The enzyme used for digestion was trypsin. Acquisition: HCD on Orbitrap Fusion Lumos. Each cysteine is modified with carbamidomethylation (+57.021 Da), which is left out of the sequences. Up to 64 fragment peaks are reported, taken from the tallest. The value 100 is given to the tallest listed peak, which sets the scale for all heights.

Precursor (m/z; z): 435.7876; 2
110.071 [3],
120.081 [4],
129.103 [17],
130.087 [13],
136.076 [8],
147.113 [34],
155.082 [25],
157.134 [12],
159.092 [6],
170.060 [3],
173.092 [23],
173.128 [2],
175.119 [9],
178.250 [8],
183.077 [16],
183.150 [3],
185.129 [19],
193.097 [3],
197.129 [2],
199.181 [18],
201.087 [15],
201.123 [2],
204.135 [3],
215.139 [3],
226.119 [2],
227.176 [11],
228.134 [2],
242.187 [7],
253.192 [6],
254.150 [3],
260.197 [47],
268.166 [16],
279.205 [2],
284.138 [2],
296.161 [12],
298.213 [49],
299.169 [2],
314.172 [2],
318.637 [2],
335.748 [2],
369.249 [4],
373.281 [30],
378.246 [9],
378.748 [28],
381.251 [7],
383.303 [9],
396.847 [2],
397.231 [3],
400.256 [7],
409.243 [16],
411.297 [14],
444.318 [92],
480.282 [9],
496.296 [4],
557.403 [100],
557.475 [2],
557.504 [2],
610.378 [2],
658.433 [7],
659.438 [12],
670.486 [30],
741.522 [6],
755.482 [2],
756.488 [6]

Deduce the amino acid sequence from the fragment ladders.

For precursor m/z 435.7876 and charge 2+: neutral mass 869.561 Da.

Stepping through the y ions from the C-terminus, beginning from water plus a proton (19.018):
y1 147.113: +128.095 = K
y2 260.197: +113.084 = L/I
y3 373.281: +113.084 = L/I
y4 444.318: +71.037 = A
y5 557.403: +113.085 = L/I
y6 670.486: +113.083 = L/I
y7 741.522: +71.036 = A
Last y ion to whole peptide (MH+): 129.05 = E

From a start of one proton (1.007), the b ions read from the N-terminal end:
b2 201.087: +200.080 = a gap that could be A + E
b3 314.172: +113.085 = L/I

Calculated mass 869.559 Da; matched peptide EAILALLK. Telling L from I takes more than these masses.

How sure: 99%
Labelled peaks: y5+ (557.403), y4+ (444.318), internal-AIL (298.213), y2+ (260.197), y1+ (147.113), y3+ (373.281), y6+ (670.486), a2+ (173.092), internal-AI (185.129), internal-IL-CO (199.181), y1-H2O+ (129.103), b4-H2O+ (409.243), b2-H2O+ (183.077), b2+ (201.087), internal-ILAL (411.297), y1-NH3+ (130.087), internal-AI-CO (157.134), b3-H2O+ (296.161), internal-IL (227.176), b5-H2O+ (480.282), y2-H2O+ (242.187), y7+ (741.522), internal-AILA (369.249), y5++ (279.205), b3+ (314.172), y6++ (335.748)